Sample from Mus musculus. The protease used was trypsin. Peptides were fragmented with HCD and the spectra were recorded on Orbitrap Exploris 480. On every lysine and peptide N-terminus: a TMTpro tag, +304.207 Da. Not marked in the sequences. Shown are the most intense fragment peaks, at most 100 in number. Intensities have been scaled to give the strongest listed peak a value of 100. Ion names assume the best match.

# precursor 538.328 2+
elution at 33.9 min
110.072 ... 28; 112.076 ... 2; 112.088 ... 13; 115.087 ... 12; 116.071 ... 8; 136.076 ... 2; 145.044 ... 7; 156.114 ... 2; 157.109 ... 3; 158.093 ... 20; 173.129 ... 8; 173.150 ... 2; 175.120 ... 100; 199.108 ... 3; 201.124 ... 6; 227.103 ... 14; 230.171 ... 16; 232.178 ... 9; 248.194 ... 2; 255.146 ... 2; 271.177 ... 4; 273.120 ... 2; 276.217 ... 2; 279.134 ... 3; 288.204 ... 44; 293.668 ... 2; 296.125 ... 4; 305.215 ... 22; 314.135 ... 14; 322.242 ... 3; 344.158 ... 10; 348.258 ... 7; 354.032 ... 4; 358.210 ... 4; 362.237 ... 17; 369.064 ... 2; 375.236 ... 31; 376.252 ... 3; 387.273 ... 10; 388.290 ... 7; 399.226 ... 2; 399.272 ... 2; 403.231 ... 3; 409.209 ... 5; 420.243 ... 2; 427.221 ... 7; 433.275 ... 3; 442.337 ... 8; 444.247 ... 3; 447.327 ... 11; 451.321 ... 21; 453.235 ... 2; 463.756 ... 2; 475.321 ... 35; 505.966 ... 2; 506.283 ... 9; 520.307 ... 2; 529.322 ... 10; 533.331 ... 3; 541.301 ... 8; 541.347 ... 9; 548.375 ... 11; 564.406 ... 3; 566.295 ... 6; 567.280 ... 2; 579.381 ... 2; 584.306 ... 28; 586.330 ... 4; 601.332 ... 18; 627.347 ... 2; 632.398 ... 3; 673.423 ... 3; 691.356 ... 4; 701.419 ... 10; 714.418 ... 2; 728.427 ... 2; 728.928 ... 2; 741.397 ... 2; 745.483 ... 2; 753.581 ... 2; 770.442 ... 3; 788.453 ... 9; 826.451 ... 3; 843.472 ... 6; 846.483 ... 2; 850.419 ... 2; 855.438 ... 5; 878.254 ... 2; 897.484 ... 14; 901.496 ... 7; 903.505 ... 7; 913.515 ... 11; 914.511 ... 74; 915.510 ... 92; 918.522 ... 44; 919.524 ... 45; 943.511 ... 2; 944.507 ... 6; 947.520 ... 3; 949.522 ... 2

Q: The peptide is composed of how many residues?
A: 7 residues long.

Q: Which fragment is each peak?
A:
y1 175.120
y2 288.204
b2 475.321
y3 375.236
y5-17 584.306
whole tag 305.215
y1-17 158.093
y5 601.332
b1 362.237
PES internal 314.135
R-17 immonium 112.088
a2 447.327
p-18^2 529.322
b4 701.419
b5 788.453
IPES internal 427.221
y3-17 358.210
PES-18 internal 296.125
y2-17 271.177
b5-18 770.442
y1-18 157.109
a4 673.423
y6 714.418

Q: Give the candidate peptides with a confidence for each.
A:
1) GIPESLR, probability 0.95

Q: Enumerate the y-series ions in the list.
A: y1, y2, y3, y5 and y6.

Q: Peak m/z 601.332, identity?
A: At m/z 601.332: y5, corresponding to the last 5 residues (PESLR), charge 1+.

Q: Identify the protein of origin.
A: TBC1 domain family member 8 (Tbc1d8, Q9Z1A9), residues 504 to 510 (not unique: other genes encoding it, 1).